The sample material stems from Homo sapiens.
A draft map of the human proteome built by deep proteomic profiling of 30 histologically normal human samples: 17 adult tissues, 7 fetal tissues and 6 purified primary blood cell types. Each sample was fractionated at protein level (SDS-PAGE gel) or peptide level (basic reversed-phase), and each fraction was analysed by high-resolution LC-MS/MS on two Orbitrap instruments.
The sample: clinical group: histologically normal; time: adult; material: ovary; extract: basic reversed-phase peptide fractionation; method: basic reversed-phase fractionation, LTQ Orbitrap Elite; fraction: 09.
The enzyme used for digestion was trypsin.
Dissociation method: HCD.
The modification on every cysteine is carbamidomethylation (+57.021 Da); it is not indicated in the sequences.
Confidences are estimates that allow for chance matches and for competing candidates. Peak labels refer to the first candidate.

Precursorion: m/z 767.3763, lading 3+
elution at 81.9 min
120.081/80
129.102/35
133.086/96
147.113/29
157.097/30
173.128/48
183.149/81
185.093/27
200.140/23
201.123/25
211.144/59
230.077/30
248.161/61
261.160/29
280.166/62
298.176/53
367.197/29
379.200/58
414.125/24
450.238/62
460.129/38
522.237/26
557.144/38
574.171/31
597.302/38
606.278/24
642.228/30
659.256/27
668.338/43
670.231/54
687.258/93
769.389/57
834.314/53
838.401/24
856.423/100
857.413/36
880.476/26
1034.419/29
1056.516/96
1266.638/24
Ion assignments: y1 147.113, y2 248.161, y3 379.200, y4 450.238, y5 597.302, y6 668.338, y7 769.389, y8 856.423, b2 230.077, b4 460.129, b5 574.171, b6 687.258, y1-18 129.102, y8-18 838.401, b5-17 557.144, b6-17 670.231, int SP-28 157.097, int LS-28 173.128, int PL-28 183.149, int SP 185.093, int LS 201.123, int PL 211.144, int IF 261.160, int LSP-18 280.166, int LSP 298.176, immonium F 120.081
What it could be:
* NDN(deam)DNIFLSPLSISTAFAMTK (75%)
* N(deam)DNDNIFLSPLSISTAFAMTK (20%)
The site of the modification is ambiguous.
Source protein: Antithrombin-III (SERPINC1, P01008) | Neutral mass: 2299.107 Da